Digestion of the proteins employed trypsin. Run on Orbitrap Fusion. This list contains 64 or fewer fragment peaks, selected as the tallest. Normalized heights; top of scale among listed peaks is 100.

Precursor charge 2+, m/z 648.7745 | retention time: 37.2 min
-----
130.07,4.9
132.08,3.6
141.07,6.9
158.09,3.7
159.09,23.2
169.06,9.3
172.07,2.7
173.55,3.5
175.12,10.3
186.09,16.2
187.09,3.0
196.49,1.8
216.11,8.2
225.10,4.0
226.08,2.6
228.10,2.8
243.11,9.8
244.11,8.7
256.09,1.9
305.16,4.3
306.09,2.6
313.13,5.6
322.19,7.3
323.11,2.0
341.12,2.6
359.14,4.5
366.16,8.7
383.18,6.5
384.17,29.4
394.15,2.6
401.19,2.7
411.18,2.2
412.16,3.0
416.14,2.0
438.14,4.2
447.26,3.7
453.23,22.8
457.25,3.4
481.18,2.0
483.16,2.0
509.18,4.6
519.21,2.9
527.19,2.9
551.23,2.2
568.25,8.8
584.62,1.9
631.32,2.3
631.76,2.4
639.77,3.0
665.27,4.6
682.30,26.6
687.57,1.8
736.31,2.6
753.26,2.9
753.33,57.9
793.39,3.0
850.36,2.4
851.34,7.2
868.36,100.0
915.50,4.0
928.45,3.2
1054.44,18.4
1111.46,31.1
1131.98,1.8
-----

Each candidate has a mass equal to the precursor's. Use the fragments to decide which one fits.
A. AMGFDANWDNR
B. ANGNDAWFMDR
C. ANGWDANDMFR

(C)
Looking at matched b and y ions, we get 1 for A, 6 for B and 11 for C.

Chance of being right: 99%
Fragment matches:
175.12: y1 +R
322.19: y2 +F
453.23: y3 +M
568.25: y4 +D
682.30: y5 +N
753.33: y6 +A
868.36: y7 +D
1054.44: y8 +W
1111.46: y9 +G
186.09: b2 +AN
243.11: b3 +G
305.16: y2-NH3
551.23: y4-NH3
665.27: y5-NH3
736.31: y6-NH3
850.36: y7-H2O
851.34: y7-NH3
519.21: y8-NH3 2+
169.06: b2-NH3
225.10: b3-H2O
226.08: b3-NH3
411.18: b4-H2O
412.16: b4-NH3
527.19: b5-NH3
158.09: a2
639.77: p-H2O 2+
172.07: internal NG
216.11: internal GW-CO
244.11: internal GW
359.14: internal GWD
416.14: internal DAND
159.09: imm. W